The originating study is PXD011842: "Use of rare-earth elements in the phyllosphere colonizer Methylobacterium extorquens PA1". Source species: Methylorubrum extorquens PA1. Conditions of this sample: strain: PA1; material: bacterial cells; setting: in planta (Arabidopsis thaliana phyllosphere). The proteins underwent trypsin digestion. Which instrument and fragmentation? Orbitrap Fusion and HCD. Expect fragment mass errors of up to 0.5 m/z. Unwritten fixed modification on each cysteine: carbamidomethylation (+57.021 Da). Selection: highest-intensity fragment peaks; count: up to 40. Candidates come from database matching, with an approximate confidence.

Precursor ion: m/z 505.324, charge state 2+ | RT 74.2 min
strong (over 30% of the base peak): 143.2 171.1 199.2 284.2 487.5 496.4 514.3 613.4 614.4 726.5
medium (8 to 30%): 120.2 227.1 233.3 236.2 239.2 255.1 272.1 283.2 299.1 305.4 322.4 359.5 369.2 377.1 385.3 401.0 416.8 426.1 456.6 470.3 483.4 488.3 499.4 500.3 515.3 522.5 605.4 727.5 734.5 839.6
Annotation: a2 (143.2); b2 (171.1); y2-NH3 (255.1); y2 (272.1); b3 (284.2); y3 (385.3); y4 (514.3); y4 iso1 (515.3); y5 (613.4); y5 iso1 (614.4); y6 (726.5); y6 iso1 (727.5); y7 (839.6)
First choice: GILLVELPR - 0.99
Modified residues: none | Matched intensity: 55% | Bonds covered: 6 of 8